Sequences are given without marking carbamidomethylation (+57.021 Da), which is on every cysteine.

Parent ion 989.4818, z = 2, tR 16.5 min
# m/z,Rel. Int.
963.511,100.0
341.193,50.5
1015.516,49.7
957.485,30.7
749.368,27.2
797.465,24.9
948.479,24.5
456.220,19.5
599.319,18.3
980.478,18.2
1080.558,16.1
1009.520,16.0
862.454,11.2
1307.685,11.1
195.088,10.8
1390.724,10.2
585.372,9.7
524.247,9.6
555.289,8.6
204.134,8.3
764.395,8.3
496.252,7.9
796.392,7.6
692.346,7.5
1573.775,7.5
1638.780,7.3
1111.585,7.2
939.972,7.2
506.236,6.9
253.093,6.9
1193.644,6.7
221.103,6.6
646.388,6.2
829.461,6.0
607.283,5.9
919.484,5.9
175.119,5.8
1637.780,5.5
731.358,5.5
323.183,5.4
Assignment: EKEHM[Oxidation]NLAFIGHVDHGK (0.99)
Formula: C86H132N26O26S
Monoisotopic mass: 1976.9527 Da
Intensity explained: 55%
From protein: Elongation factor 1-alpha (tuf, O27132)
Taxon: Methanothermobacter thermautotrophicus
Neutral mass: 1976.949 Da
Interpreted peaks: [(341.193, "y(3)"), (957.485, "parent-CH4SO^2+"), (749.368, "y(7)"), (456.220, "y(4)"), (980.478, "parent-H2O^2+"), (1080.558, "y(10)"), (1009.520, "y(9)"), (862.454, "y(8)"), (1307.685, "y(12)"), (195.088, "GH internal"), (1390.724, "y(13)-CH4SO"), (524.247, "b(4)"), (555.289, "y(5)"), (204.134, "y(2)"), (764.395, "y(14)-CH4SO^2+"), (496.252, "a(4)"), (796.392, "y(14)^2+"), (692.346, "y(6)"), (1573.775, "y(14)-H2O"), (1638.780, "b(14) M+1"), (506.236, "b(4)-H2O"), (253.093, "DH internal"), (1193.644, "y(11)"), (607.283, "b(5)-CH4SO"), (1637.780, "b(14)"), (731.358, "y(7)-H2O"), (323.183, "y(3)-H2O")]

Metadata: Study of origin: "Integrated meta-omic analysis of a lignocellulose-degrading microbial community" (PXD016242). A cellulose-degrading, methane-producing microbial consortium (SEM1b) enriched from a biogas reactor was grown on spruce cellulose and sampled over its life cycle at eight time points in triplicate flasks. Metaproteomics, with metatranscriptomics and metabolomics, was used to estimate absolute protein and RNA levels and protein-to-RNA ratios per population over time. Sample details: organism: SEM1b microbial consortium (Ruminiclostridium thermocellum, Coprothermobacter proteolyticus, Methanothermobacter thermautotrophicus and others); material: cells from culture; medium: spruce cellulose medium; time: 23 h. Proteins were proteolysed with trypsin. Spectra were recorded on Q Exactive using HCD fragmentation.